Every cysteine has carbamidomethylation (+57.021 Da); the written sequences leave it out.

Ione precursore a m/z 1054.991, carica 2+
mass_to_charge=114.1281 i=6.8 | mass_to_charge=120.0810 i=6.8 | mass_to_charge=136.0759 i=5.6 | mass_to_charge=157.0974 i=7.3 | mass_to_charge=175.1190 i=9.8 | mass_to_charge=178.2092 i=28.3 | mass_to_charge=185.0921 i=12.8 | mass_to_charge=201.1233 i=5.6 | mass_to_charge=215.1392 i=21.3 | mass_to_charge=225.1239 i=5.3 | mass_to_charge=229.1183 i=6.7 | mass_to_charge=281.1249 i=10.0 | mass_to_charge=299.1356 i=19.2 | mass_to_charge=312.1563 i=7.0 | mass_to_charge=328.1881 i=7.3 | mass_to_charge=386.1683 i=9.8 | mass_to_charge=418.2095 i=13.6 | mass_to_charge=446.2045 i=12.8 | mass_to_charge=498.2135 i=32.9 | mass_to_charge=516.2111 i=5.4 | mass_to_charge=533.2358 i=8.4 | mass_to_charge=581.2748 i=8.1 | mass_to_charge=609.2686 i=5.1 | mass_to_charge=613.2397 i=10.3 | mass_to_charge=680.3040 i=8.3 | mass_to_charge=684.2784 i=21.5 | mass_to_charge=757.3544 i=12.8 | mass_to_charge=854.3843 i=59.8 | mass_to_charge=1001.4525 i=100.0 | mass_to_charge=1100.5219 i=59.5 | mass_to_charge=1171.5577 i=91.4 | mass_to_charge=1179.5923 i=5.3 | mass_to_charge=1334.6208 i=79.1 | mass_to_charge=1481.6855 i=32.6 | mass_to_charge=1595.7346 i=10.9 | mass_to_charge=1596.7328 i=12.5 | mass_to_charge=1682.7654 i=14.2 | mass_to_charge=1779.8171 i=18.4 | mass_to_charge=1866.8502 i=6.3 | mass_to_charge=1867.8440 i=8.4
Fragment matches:
120.0810 imm(F)
136.0759 imm(Y)
157.0974 internal SP-CO
175.1190 y1
185.0921 internal SP
201.1233 internal IS
215.1392 a2
225.1239 b2-H2O
281.1249 internal PSN-H2O
299.1356 internal PSN
312.1563 b3-H2O
386.1683 internal SPSN
446.2045 internal PSNF
498.2135 y3
609.2686 internal PSNFY
613.2397 y4
680.3040 internal PSNFYA
684.2784 y5
757.3544 b7-H2O
854.3843 y7
1001.4525 y8
1100.5219 y9
1171.5577 y10
1334.6208 y11
1481.6855 y12
1595.7346 y13
1596.7328 y13 isotope
1682.7654 y14
1779.8171 y15
1866.8502 y16
1867.8440 y16 isotope
Proposed peptides:
1) EISPSNFYAVFGLADCYR (prob. 99%)
Formula: C96H137N23O29S
Calculated monoisotopic mass: 2107.9673 Da
Cleavages seen: 14 of 17
Measured neutral mass: 2107.967 Da
Order not shown by the fragments: E1-I2, G12-L13, C16-Y17

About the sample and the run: The sample is from Borreliella burgdorferi. Experimental condition: run type: fraction series; strain: B31-5A4; extract: total proteome, high pH reversed-phase fractionation; fraction: fraction 10.